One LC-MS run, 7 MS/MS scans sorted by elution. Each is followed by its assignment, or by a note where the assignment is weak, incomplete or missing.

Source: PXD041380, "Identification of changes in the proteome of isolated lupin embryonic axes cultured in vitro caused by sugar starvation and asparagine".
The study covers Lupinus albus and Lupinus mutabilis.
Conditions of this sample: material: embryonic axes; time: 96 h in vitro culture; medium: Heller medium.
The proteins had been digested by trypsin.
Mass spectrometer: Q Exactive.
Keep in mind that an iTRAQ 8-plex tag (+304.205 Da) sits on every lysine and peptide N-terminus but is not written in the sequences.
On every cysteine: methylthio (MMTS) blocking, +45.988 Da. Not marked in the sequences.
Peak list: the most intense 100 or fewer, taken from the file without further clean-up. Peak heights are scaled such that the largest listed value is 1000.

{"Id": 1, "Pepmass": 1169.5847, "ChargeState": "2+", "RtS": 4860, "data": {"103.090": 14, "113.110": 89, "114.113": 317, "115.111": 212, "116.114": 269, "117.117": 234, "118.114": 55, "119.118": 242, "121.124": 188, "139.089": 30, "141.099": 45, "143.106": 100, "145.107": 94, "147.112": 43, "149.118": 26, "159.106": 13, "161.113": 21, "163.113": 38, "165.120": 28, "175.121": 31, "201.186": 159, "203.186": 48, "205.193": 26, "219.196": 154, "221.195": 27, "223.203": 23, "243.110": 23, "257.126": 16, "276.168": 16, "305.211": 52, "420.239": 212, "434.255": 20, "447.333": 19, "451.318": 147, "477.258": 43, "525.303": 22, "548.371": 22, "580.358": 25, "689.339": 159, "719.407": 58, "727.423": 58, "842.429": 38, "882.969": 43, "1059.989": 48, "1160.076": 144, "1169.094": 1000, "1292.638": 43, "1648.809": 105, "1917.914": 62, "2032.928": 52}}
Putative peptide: DGPDGWLNQHADFEK with an M+1 precursor (prob. 98%)
Calculated monoisotopic mass: 2336.1647 Da
Peaks accounted for: tag reporter at 113.110, tag reporter at 114.113, tag reporter at 115.111, tag reporter at 116.114, tag reporter at 117.117, tag reporter at 118.114, tag reporter at 119.118, whole tag at 305.211, b1 at 420.239, y1 at 451.318, b2 at 477.258, y2 at 580.358, b4 at 689.339, y3 at 727.423, prec-18^2 at 1160.076, y8 at 1292.638, y11 at 1648.809, y14 at 1917.914

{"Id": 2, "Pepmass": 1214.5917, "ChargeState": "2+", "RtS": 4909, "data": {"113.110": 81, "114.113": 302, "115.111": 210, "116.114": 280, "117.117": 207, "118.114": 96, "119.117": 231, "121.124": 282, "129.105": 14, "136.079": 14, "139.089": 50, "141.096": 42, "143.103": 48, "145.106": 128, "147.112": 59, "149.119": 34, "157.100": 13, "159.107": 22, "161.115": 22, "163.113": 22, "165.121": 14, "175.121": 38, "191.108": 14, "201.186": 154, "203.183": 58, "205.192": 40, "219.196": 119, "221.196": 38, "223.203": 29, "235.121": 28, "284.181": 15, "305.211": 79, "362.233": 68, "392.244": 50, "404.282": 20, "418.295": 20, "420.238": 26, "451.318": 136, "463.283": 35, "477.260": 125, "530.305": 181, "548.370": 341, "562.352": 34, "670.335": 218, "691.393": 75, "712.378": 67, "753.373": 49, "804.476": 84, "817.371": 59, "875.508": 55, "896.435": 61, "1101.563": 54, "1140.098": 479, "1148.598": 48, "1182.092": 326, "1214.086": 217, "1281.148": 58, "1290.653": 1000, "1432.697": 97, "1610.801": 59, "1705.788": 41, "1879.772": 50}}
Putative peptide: SYDM(ox)PCTVESASLEPK with an M+1 precursor (prob. 75%); else other (prob. 25%)
Peaks accounted for: tag reporter at 113.110, tag reporter at 114.113, tag reporter at 115.111, tag reporter at 116.114, tag reporter at 117.117, tag reporter at 118.114, tag reporter at 119.117, whole tag at 305.211, b1 at 392.244, y1 at 451.318, y2 at 548.370, b3 at 670.335, b4-64 at 753.373, b4 at 817.371, prec-64^2 at 1182.092, prec^2 at 1214.086, y12 at 1610.801

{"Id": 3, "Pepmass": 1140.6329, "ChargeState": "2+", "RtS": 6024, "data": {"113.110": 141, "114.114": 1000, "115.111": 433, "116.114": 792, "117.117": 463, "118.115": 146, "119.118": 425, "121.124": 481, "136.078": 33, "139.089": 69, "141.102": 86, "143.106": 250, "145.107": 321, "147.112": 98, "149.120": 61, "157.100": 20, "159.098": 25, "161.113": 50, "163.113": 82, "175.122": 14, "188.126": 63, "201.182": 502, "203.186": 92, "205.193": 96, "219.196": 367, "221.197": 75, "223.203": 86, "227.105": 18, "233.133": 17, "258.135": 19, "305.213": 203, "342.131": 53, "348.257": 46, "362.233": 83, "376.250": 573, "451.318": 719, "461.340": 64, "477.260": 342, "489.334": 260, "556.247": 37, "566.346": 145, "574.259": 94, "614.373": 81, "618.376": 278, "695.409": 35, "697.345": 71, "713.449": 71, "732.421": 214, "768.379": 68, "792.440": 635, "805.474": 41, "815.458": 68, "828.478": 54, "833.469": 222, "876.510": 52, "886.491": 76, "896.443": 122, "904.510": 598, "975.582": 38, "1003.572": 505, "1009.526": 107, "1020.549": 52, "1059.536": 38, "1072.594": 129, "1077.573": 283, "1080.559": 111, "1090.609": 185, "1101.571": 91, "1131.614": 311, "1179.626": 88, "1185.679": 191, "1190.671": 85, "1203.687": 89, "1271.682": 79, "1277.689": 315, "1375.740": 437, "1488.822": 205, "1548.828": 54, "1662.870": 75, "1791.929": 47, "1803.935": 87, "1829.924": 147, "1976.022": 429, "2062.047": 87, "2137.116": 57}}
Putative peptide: ALENTAVSIGDLPEDK (prob. 75%); else other (prob. 25%)
Peaks accounted for: tag reporter at 113.110, tag reporter at 114.114, tag reporter at 115.111, tag reporter at 116.114, tag reporter at 117.117, tag reporter at 118.115, tag reporter at 119.118, int PE at 227.105, whole tag at 305.213, int PED at 342.131, a1 at 348.257, b1 at 376.250, y1 at 451.318, a2 at 461.340, b2 at 489.334, y2 at 566.346, b3 at 618.376, b4 at 732.421, y4 at 792.440, a5 at 805.474, b5-18 at 815.458, b5 at 833.469, a6 at 876.510, b6-18 at 886.491, b6 at 904.510, a7 at 975.582, b7 at 1003.572, y6 at 1020.549, b8-18 at 1072.594, y7 at 1077.573, b8 at 1090.609, b9-18 at 1185.679, b9 at 1203.687, y9 at 1277.689, b11 at 1375.740, b12 at 1488.822, y14 at 1791.929

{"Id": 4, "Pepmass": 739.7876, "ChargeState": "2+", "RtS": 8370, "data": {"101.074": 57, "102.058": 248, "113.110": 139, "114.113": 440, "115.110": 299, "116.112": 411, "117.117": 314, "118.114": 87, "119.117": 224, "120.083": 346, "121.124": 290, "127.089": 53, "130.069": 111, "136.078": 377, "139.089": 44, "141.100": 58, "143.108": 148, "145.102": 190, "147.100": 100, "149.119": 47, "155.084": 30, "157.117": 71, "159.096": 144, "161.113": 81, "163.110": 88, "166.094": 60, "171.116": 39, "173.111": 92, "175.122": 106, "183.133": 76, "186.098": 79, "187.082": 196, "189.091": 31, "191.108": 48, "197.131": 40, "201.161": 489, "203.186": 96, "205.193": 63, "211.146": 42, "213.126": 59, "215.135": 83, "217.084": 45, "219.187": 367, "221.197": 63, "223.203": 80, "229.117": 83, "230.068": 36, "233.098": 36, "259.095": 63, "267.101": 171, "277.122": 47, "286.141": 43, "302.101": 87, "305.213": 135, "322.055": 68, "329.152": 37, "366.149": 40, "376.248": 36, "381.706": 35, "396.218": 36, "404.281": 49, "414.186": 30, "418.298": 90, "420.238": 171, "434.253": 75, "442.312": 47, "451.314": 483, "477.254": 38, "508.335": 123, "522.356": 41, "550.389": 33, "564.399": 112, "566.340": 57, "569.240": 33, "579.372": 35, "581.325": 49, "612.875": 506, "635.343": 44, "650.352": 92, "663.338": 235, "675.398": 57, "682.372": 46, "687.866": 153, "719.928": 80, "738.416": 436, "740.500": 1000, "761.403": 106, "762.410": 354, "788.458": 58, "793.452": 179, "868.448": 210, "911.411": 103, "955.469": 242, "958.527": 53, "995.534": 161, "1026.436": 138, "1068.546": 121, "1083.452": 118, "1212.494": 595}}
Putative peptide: DGWVCDGEVC (prob. 99%)
Calculated monoisotopic mass: 1477.5653 Da
Peaks accounted for: tag reporter at 113.110, tag reporter at 114.113, tag reporter at 115.110, tag reporter at 116.112, tag reporter at 117.117, tag reporter at 118.114, tag reporter at 119.117, whole tag at 305.213, b1 at 420.238, b2 at 477.254, a3 at 635.343, b3 at 663.338, b4 at 762.410, b5 at 911.411, b6 at 1026.436, b7 at 1083.452, b8 at 1212.494

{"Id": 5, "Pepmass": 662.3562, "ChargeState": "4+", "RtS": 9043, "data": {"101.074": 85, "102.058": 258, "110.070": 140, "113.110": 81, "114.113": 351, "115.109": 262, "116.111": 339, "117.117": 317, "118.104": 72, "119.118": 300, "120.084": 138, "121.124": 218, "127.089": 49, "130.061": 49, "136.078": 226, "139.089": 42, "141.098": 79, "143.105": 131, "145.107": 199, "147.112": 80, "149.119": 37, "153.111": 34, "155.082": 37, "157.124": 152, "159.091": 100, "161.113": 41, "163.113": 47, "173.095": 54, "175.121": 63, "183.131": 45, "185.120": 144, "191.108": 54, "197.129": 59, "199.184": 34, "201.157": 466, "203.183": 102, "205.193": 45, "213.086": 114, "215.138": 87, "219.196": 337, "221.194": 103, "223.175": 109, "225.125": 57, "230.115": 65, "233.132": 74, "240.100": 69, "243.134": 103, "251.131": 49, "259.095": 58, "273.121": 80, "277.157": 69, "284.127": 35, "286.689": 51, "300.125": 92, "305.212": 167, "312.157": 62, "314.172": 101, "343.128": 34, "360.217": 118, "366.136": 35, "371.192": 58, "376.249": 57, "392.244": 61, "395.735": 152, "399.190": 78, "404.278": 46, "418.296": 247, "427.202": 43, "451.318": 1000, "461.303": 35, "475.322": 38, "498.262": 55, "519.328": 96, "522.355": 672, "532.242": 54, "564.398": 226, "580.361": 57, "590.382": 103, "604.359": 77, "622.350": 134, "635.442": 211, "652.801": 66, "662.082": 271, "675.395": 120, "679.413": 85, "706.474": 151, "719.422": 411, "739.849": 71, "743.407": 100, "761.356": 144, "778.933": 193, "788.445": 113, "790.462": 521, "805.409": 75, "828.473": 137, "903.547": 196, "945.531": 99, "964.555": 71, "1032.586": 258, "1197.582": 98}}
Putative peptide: ITAEALELDGCTLEEALAK with an M+2 precursor (prob. 99%)
Calculated monoisotopic mass: 2643.3961 Da
Peaks accounted for: tag reporter at 113.110, tag reporter at 114.113, tag reporter at 115.109, tag reporter at 116.111, tag reporter at 117.117, tag reporter at 118.104, tag reporter at 119.118, whole tag at 305.212, int EAL at 314.172, b1 at 418.296, y1 at 451.318, y2 at 522.355, b3 at 590.382, y3 at 635.442, y4 at 706.474, b4 at 719.422, b5 at 790.462, b6 at 903.547, y6 at 964.555, b7 at 1032.586

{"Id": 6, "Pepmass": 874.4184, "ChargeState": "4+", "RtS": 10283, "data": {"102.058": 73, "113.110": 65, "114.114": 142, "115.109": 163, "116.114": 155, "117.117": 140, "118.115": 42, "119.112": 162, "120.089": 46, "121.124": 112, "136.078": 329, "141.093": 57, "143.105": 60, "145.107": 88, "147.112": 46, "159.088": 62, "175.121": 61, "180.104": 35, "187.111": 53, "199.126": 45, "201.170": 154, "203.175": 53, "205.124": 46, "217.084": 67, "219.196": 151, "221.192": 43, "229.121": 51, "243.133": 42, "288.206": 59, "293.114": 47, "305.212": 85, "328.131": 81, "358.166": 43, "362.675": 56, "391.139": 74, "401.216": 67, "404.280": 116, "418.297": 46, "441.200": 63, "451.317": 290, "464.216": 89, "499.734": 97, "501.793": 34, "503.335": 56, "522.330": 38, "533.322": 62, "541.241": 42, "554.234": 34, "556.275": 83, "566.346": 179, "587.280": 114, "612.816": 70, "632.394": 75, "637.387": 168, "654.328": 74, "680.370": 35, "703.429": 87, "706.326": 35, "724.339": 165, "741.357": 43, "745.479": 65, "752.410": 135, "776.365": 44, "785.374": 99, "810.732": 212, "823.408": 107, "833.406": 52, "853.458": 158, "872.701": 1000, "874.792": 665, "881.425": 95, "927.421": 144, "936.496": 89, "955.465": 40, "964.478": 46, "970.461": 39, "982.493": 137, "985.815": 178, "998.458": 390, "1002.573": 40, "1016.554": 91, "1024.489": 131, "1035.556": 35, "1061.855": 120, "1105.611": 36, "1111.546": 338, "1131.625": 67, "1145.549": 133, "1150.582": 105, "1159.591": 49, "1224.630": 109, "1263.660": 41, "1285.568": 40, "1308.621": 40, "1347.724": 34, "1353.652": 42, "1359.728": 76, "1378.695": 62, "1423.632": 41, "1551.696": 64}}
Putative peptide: SCISEGAIIEDTLLM(ox)GADYYETDADK with an M+1 precursor (prob. 99%)
Calculated monoisotopic mass: 3492.6448 Da
Peaks accounted for: tag reporter at 113.110, tag reporter at 114.114, tag reporter at 115.109, tag reporter at 116.114, tag reporter at 117.117, tag reporter at 118.115, tag reporter at 119.112, immonium Y at 136.078, whole tag at 305.212, y1 at 451.317, b2 at 541.241, y2 at 566.346, y3 at 637.387, b3 at 654.328, b4 at 741.357, y4 at 752.410, y11^2 at 776.365, y5 at 853.458, b6 at 927.421, y6-18 at 964.478, a7 at 970.461, y6 at 982.493, b7 at 998.458, b8 at 1111.546, y7 at 1145.549, b9 at 1224.630, y8 at 1308.621, b10 at 1353.652, y9 at 1423.632, y11 at 1551.696

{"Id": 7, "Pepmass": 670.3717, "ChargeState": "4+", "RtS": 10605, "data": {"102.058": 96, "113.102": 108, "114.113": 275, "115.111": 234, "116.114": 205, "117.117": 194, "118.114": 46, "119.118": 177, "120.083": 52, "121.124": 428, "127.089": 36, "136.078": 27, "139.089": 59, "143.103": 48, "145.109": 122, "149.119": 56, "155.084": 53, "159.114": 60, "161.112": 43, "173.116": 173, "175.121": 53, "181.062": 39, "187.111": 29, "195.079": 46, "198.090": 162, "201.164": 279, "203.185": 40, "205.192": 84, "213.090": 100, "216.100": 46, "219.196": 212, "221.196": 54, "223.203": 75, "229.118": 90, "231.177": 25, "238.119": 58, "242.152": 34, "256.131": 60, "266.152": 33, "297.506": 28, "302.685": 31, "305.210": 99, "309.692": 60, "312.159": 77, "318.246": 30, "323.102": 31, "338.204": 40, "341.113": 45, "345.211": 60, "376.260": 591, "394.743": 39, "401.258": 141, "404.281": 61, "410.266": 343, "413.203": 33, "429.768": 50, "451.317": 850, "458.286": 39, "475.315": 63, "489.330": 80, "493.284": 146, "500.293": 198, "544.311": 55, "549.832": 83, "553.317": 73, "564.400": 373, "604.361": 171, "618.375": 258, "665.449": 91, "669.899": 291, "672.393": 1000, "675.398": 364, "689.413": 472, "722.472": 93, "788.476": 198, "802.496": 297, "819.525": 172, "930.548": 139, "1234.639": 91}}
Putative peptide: AVEAIQSIETVEGNGGPGTIK (prob. 70%); else AVEAIQSVENVEGNGGPGTIK with an M+1 precursor (prob. 10%); else other (prob. 20%)
Peaks accounted for under the best match: tag reporter at 113.102, tag reporter at 114.113, tag reporter at 115.111, tag reporter at 116.114, tag reporter at 117.117, tag reporter at 118.114, tag reporter at 119.118, int PGT-18 at 238.119, int PGT at 256.131, whole tag at 305.210, y5-18^2 at 401.258, y5^2 at 410.266, y6-18^2 at 429.768, y1 at 451.317, y7-18^2 at 458.286, b2 at 475.315, y9-17^2 at 544.311, y2 at 564.400, b3 at 604.361, y3 at 665.449, b4 at 675.398, y4 at 722.472, b5 at 788.476, y5-17 at 802.496, y5 at 819.525